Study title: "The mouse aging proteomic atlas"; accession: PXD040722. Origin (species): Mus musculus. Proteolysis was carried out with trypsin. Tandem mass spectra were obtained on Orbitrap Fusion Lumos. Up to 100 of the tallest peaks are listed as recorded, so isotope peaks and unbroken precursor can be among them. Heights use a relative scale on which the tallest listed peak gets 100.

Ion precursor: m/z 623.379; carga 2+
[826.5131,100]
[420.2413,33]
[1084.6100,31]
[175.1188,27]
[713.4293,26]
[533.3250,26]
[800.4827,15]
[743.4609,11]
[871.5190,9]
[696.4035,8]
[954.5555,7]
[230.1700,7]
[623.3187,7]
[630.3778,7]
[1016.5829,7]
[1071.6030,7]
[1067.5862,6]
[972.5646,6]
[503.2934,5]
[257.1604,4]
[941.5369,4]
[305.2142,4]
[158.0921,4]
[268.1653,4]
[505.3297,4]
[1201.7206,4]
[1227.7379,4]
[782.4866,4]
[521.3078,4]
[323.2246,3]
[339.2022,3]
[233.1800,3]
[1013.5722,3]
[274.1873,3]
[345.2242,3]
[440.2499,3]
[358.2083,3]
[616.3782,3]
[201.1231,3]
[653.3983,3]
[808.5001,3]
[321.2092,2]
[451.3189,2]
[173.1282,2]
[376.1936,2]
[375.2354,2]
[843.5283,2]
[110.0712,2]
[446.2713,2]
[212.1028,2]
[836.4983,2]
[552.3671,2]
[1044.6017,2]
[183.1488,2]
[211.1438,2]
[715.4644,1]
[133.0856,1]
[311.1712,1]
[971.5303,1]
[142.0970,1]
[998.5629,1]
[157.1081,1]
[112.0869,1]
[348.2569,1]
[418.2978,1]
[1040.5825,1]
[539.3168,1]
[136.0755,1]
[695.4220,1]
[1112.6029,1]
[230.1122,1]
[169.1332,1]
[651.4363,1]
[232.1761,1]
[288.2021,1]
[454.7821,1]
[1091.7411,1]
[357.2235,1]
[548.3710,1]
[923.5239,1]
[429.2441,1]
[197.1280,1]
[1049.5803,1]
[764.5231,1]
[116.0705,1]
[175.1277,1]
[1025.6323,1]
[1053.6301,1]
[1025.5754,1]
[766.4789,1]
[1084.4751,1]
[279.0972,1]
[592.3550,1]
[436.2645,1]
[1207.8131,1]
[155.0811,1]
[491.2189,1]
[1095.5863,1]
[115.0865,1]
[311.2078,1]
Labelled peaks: 175.12 [y1] | 274.19 [y2] | 375.24 [y3] | 446.27 [y4] | 503.29 [y5] | 616.38 [y6] | 713.43 [y7] | 826.51 [y8] | 420.24 [b1] | 533.33 [b2] | 630.38 [b3] | 743.46 [b4] | 800.48 [b5] | 871.52 [b6] | 972.56 [b7] | 157.11 [y1-H2O] | 158.09 [y1-NH3] | 257.16 [y2-NH3] | 357.22 [y3-H2O] | 358.21 [y3-NH3] | 429.24 [y4-NH3] | 695.42 [y7-H2O] | 696.40 [y7-NH3] | 808.50 [y8-H2O] | 954.56 [b7-H2O] | 1053.63 [b8-H2O] | 505.33 [a2] | 715.46 [a4] | 843.53 [a6] | 173.13 [TV-CO internal] | 183.15 [IP-CO internal] | 201.12 [TV internal] | 211.14 [IP internal] | 212.10 [GAT-H2O internal] | 230.11 [GAT internal] | 268.17 [PLG internal] | 339.20 [PLGA internal] | 440.25 [PLGAT internal] | 539.32 [PLGATV internal] | 112.09 [imm. R-NH3] | 305.21 [cleaved tag]
Matches:
1) [TMTpro]-DIPLGATVR (99%)
Modified residues: a TMTpro tag on the N-terminus
Backbone bonds with an ion: 8 of 8
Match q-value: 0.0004
From protein: Protein PALS1 (Pals1, Q9JLB2)
Location: 264-272
Protein's organism: Mus musculus
Precursor neutral mass: 1244.743 Da